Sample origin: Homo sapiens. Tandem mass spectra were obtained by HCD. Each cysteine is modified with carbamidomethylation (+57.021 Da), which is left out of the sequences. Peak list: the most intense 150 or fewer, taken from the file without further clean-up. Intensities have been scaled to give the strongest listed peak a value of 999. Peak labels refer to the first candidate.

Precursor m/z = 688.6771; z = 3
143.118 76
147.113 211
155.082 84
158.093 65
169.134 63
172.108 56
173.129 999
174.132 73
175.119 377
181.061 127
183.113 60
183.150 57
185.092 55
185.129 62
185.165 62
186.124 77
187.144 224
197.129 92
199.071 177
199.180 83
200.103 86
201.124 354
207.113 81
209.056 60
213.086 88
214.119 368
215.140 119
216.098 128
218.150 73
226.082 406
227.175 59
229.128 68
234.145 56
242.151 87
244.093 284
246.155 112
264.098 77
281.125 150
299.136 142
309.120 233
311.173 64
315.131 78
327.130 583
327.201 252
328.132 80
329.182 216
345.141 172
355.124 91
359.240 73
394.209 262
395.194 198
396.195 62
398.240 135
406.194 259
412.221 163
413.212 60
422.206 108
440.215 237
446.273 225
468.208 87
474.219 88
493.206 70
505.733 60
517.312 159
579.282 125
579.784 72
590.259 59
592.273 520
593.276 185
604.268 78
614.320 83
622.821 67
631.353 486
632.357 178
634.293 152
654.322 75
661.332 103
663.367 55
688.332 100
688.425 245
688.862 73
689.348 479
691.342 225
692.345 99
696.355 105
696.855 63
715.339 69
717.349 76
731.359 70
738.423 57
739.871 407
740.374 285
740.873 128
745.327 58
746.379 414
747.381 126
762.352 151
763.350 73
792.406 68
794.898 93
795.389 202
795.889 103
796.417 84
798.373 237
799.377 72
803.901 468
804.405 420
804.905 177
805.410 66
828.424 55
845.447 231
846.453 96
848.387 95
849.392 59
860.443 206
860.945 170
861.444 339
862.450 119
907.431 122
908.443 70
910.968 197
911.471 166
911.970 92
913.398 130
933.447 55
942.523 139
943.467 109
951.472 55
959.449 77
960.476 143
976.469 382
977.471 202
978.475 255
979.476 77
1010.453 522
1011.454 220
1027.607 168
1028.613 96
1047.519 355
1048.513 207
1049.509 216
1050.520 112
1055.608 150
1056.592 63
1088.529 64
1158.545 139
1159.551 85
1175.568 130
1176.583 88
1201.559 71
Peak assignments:
y1 +R: 175.119
y2 +A: 246.155
y3 +L: 359.240
y4 +S: 446.273
y5 +A: 517.312
y6 +N: 631.353
y7 +D: 746.379
y8 +V: 845.447
y9 +D: 960.476
y10 +Q: 1088.529
y11 2+ +R: 622.821
y12 2+ +F: 696.355
y13 2+ +S: 739.871
y14 2+ +Q: 803.901
y15 2+ +L: 860.443
y16 2+ +T: 910.968
b2 +EN: 244.093
b3 +T: 345.141
y1-NH3: 158.093
y2-NH3: 229.128
y6-NH3: 614.320
y8-NH3: 828.424
y13-NH3 2+: 731.359
y14-H2O 2+: 794.898
y14-NH3 2+: 795.389
b2-H2O: 226.082
b3-H2O: 327.130
b4-H2O: 440.215
b10-H2O: 1201.559
a2: 216.098
NTL-H2O internal: 311.173
NTL internal: 329.182
b3-H2O 13C: 328.132
y6 13C: 632.357
y12 2+ 13C: 696.855
y13 2+ 13C: 740.374
y13 2+ 13C2: 740.873
y7 13C: 747.381
y14-NH3 2+ 13C: 795.889
y14 2+ 13C: 804.405
y14 2+ 13C2: 804.905
y14 2+ 13C3: 805.410
y8 13C: 846.453
y15 2+ 13C: 860.945
y15 2+ 13C2: 861.444
y16 2+ 13C: 911.471
y16 2+ 13C2: 911.970
Best hit: ENTLQSFRQDVDNASLAR, probability 0.99
Modified residues: none | Formula: C85H138N28O32 | Calculated mass: 2063.0032 Da | Precursor mass error: +3.0 ppm | Cleavages seen: 16 of 17 | Taxon: Homo sapiens | Observed mass: 2063.009 Da | Residues whose order the peaks leave open: E1-N2